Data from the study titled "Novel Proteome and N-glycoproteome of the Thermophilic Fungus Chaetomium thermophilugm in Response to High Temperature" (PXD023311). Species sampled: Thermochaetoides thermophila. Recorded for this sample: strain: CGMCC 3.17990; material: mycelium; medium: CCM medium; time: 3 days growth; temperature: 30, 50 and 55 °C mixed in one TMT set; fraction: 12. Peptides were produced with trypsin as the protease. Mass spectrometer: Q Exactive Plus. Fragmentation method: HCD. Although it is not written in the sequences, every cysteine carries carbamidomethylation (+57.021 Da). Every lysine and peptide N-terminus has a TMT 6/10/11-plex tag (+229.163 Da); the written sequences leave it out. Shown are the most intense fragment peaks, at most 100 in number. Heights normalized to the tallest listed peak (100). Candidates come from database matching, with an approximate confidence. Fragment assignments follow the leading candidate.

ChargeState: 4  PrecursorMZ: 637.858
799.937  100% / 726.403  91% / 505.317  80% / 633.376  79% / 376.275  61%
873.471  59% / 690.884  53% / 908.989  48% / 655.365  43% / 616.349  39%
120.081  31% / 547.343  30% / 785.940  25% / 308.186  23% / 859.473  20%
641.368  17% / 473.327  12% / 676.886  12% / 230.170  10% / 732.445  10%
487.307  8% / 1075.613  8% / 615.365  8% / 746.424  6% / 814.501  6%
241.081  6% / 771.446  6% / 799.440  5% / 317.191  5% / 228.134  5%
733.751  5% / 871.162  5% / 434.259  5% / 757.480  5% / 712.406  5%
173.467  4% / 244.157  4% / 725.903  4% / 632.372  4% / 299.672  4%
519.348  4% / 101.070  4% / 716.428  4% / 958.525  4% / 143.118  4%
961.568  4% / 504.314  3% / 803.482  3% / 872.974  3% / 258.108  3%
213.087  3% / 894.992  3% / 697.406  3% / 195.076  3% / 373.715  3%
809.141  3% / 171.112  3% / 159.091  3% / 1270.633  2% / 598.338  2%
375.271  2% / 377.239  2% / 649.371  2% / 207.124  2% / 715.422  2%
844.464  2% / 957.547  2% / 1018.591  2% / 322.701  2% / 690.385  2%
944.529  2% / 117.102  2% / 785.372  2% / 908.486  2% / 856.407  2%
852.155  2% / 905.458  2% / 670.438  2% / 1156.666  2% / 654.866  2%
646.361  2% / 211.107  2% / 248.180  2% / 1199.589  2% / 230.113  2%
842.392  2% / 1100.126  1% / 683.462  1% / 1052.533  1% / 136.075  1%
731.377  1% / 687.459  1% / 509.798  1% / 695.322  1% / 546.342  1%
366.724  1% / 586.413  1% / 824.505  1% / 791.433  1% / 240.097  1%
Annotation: {"376.28": "y(1)", "505.32": "y(2)", "633.38": "y(3)", "317.19": "y(3)++", "732.45": "y(4)", "366.72": "y(4)++", "803.48": "y(5)", "377.24": "b(1)", "434.26": "b(2)", "547.34": "b(3)", "757.48": "b(5)", "814.50": "b(6)", "961.57": "b(7)", "1018.59": "b(8)", "1075.61": "b(9)", "655.37": "b(11)++", "690.88": "b(12)++", "726.40": "b(13)++", "799.94": "b(14)++", "873.47": "b(15)++", "908.99": "b(16)++", "958.53": "b(17)++", "487.31": "y(2)-H2O", "244.16": "y(2)-H2O++", "615.37": "y(3)-H2O", "616.35": "y(3)-NH3", "308.19": "y(3)-H2O++", "715.42": "y(4)-NH3", "646.36": "b(11)-H2O++", "519.35": "a(3)", "143.12": "int(GI-CO)", "171.11": "int(GI)", "228.13": "int(VQ)", "230.11": "int(QE-CO)", "240.10": "int(QE-H2O)", "258.11": "int(QE)", "101.07": "immonium Q", "120.08": "immonium F", "230.17": "tag ion"}
Leading candidate: FGIPLGFGGPHAAFFAVQEK
Match probability: 0.99
Other possibilities: n/a
Modifications: only the fixed ones | Formula: C118[13C]8H184N26[15N]2O28 | Calculated mass: 2547.4044 Da | Precursor neutral mass: 2547.403 Da | Order not shown by the fragments: P4-L5, P10-H11